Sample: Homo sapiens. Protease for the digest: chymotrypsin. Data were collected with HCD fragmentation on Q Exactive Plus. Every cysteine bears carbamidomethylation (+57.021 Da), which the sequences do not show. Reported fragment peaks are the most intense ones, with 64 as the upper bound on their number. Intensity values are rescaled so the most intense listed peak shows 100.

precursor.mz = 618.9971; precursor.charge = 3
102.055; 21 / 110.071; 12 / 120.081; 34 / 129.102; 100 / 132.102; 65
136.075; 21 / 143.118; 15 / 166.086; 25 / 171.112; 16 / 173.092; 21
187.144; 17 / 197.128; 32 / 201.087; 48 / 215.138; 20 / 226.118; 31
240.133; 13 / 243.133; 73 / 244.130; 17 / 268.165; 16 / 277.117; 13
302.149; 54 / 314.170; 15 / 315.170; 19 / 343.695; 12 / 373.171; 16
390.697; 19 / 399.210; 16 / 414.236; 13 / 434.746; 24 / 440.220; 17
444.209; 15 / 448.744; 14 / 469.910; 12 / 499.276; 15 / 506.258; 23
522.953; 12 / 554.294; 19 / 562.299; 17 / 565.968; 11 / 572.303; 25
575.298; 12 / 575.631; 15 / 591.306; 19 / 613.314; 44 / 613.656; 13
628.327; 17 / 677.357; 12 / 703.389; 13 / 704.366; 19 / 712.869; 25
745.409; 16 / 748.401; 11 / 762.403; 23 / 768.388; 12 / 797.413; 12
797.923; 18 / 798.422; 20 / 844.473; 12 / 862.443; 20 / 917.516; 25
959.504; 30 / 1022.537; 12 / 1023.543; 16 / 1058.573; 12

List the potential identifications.
KEDKAPQVDVDKAVAEL
Probability: 0.99

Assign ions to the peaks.
immonium E	102.055
y1	132.102
b2-H2O	240.133
y2-H2O	243.133
y3-H2O	314.170
b3	373.171
b7-NH3++	390.697
b7++	399.210
int. VDKA	414.236
int. EDKA	444.209
b8++	448.744
b9++	506.258
b5-H2O	554.294
b5	572.303
b11++	613.314
b12++	677.357
b13-NH3++	704.366
b13++	712.869
y7	745.409
b14++	762.403
b7	797.413
b15++	797.923
b15++ 13C	798.422
y8	844.473
b16++	862.443
y9	959.504
y10	1058.573

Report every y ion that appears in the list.
y1, y7, y8, y9 and y10.